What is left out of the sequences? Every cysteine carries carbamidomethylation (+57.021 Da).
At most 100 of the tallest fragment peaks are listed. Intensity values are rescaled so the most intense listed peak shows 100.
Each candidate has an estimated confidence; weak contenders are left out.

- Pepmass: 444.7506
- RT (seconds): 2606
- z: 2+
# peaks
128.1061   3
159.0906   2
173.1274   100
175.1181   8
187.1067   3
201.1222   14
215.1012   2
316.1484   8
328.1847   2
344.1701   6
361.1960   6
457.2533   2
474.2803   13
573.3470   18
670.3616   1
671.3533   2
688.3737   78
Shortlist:
1. SIDVLWR [very strong]
Elemental formula: C41H65N11O11 | Intensity explained: 99% | Bonds covered: 5 of 6 | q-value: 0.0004 | Source protein: TPR_REGION domain-containing protein (rmd-2, Q8MQB5) | Position in protein: 185-191 | Order not shown by the fragments: S1-I2
Peak annotations:
175.1181: y1
361.1960: y2
474.2803: y3
573.3470: y4
688.3737: y5
201.1222: b2
316.1484: b3
344.1701: y2-NH3
457.2533: y3-NH3
670.3616: y5-H2O
671.3533: y5-NH3
173.1274: a2
187.1067: internal DV-CO
215.1012: internal DV
328.1847: internal IDV
159.0906: imm(W)

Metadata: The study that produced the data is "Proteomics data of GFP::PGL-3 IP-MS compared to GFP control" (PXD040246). Species of origin: Caenorhabditis elegans. Sample conditions: material: embryos; treatment: heat stress (26 °C); extract: GFP-Trap immunoprecipitation. Digestion enzyme: trypsin. Fragmentation by HCD; spectra measured on Orbitrap Exploris 480.